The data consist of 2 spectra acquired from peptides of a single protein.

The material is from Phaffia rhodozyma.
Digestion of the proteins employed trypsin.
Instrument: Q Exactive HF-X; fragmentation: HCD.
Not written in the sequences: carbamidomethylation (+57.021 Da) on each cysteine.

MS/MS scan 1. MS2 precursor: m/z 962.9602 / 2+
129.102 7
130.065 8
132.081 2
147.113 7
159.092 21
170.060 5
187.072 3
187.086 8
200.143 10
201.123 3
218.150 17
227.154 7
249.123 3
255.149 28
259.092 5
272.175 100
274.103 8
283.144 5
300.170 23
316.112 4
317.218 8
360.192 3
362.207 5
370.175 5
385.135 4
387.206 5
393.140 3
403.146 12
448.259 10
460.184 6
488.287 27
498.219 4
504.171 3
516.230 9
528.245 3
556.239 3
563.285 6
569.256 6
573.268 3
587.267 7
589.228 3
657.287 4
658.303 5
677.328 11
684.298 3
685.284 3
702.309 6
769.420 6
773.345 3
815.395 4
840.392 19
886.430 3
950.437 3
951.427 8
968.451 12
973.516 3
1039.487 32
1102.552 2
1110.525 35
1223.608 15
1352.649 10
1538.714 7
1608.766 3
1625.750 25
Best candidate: WISGEELAAQYNDMVAK (0.99)
Fragment matches:
147.113,y1
218.150,y2
317.218,y3
448.259,y4
563.285,y5
677.328,y6
840.392,y7
968.451,y8
1039.487,y9
1110.525,y10
1223.608,y11
1352.649,y12
1538.714,y14
1625.750,y15
300.170,b2
387.206,b3
573.268,b5
702.309,b6
815.395,b7
886.430,b8
129.102,y1-H2O
201.123,y2-NH3
950.437,y8-H2O
951.427,y8-NH3
684.298,b6-H2O
272.175,a2
187.072,int(GE)
259.092,int(EE)
274.103,int(SGE)
316.112,int(GEE)
393.140,int(YND)
403.146,int(SGEE)
460.184,int(NDMV)
159.092,imm(W)

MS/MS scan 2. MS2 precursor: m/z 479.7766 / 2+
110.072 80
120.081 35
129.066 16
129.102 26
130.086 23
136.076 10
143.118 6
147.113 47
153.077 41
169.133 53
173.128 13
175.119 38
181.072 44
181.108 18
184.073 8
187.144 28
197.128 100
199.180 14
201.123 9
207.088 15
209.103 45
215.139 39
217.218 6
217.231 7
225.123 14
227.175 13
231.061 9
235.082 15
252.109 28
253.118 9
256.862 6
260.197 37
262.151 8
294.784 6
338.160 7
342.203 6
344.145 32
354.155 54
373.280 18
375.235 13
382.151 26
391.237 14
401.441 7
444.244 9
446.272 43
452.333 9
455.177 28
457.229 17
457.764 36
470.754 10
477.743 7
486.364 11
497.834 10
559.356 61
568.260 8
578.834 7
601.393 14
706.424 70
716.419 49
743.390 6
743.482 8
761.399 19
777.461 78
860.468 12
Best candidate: EIDDLLIK (0.99)
Fragment matches:
147.113,y1
260.197,y2
373.280,y3
486.364,y4
601.393,y5
716.419,y6
129.102,y1-H2O
130.086,y1-NH3
225.123,b2-H2O
455.177,b4-H2O
568.260,b5-H2O
215.139,a2

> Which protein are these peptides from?
phosphopyruvate hydratase (A0A0F7SMS0).

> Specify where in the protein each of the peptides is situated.
EIDDLLIK (89-96), WISGEELAAQYNDMVAK (272-288).

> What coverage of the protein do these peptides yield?
Coverage 6% (25/445 residues).